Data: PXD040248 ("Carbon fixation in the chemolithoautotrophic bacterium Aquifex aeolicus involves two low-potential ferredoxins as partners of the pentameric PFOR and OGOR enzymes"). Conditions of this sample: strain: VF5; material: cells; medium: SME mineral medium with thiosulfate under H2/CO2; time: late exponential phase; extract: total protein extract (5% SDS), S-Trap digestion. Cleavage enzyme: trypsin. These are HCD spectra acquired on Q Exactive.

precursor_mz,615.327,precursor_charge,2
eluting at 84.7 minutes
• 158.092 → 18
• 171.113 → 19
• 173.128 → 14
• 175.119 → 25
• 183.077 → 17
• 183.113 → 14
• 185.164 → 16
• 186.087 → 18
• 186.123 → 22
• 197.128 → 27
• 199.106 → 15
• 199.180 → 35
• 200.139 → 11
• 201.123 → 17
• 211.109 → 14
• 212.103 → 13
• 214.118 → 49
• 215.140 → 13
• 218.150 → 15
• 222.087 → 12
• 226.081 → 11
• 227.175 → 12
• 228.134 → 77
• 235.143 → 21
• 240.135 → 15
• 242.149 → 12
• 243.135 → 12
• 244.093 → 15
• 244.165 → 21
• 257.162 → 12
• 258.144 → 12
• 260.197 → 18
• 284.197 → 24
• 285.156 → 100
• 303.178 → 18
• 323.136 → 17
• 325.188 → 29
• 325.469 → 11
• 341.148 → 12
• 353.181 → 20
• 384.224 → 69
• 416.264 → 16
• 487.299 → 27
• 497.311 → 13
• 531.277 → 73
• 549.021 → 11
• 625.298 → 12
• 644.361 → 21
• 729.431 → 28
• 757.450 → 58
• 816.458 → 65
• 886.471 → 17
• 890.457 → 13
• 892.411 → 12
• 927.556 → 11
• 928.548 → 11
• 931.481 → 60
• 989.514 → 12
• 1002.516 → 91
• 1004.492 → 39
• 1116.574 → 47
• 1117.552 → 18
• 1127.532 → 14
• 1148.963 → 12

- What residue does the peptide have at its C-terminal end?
  R = arginine.

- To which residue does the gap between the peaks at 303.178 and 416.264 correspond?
  The spacing of 113.086 matches leucine or isoleucine (L/I), whose residue mass is 113.084.

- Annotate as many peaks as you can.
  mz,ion
175.12,y1 +R
303.18,y2 +Q
416.26,y3 +I
487.30,y4 +A
729.43,y6 +LE
816.46,y7 +S
931.48,y8 +D
1002.52,y9 +A
1116.57,y10 +N
228.13,b2 +IN
158.09,y1-NH3
211.11,b2-NH3
200.14,a2

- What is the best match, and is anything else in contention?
  #1 INADSLEAIQR [99%]

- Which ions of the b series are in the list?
  b2.

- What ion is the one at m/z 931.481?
  That's y8 at m/z 931.481, in other words the last 8 residues (DSLEAIQR), charge 1+.

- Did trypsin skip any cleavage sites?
  Missed sites: 0.